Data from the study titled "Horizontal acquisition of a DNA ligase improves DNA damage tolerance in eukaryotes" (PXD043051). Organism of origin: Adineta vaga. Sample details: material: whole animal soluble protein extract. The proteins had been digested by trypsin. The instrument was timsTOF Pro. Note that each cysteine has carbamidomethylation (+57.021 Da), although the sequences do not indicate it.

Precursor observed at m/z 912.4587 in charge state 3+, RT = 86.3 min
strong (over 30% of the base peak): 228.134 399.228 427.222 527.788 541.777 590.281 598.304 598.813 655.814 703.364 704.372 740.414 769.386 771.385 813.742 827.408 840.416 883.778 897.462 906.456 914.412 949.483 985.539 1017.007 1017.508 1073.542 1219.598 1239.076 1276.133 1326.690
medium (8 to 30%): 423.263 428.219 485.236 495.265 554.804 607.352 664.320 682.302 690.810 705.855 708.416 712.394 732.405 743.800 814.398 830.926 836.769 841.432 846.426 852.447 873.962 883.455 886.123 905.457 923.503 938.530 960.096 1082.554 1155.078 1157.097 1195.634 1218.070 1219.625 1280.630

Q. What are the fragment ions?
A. 423.263 = y3, 708.416 = y5, 598.304 = y10^2, 655.814 = y11^2, 827.408 = y14^2, 1017.007 = y17^2, 1073.542 = y18^2, 1155.078 = y19^2, 1219.598 = y20^2, 1276.133 = y21^2, 427.222 = b4, 590.281 = b5, 703.364 = b6, 840.416 = b7, 485.236 = b8^2, 1082.554 = b9, 541.777 = b9^2, 1195.634 = b10, 1326.690 = b11, 905.457 = y7-NH3, 704.372 = b12-H2O^2, 906.456 = p-H2O^3, 1017.508 = y17^2+i

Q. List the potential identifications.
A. SPIEYIHEIIMVDDASVDREYLK
Probability correct: 98%
Competing matches: none

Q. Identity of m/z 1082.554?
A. Peak at m/z 1082.554, assigned b9: the first 9 residues (SPIEYIHEI), charge 1+.

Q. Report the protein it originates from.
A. Polypeptide N-acetylgalactosaminyltransferase (EDS130_LOCUS25932, A0A814PWS6, Adineta ricciae), residues 218 to 240.